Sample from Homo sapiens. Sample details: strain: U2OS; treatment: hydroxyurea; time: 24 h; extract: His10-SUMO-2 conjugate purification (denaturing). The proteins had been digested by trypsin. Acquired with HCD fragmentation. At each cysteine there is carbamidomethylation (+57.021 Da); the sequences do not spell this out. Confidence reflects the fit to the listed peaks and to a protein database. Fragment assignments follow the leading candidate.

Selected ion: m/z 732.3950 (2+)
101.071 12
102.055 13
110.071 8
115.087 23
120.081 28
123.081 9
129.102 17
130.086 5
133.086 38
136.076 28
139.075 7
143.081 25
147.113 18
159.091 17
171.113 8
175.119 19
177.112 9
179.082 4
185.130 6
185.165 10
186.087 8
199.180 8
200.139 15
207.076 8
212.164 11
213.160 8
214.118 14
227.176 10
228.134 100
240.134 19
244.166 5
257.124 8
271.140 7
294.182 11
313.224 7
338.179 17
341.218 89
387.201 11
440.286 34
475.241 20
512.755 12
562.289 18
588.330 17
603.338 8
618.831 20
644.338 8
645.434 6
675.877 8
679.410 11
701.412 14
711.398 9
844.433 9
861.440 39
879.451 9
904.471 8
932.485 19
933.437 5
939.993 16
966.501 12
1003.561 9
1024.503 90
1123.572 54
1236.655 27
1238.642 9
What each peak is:
y1 175.119
y2 338.179
y3 475.241
y4 588.330
y5 701.412
y6 861.440
y7 1024.503
y7^2 512.755
y8 1123.572
y8^2 562.289
y9 1236.655
y9^2 618.831
b2 228.134
b3 341.218
b4 440.286
a2 200.139
a3 313.224
LV-CO internal 185.165
IL-CO internal 199.180
LV internal 213.160
IL internal 227.176
immonium H 110.071
immonium Y 136.076
Peptide call: [Carbamyl]-AILVYCLLHYR (99%)
Modified residues: carbamylation on the N-terminus; Error: -0.0 ppm; Explained intensity: 58%; Source protein: Chromodomain-helicase-DNA-binding protein 8 (CHD8, Q9HCK8); Taxon: Homo sapiens; Order not shown by the fragments: A1-I2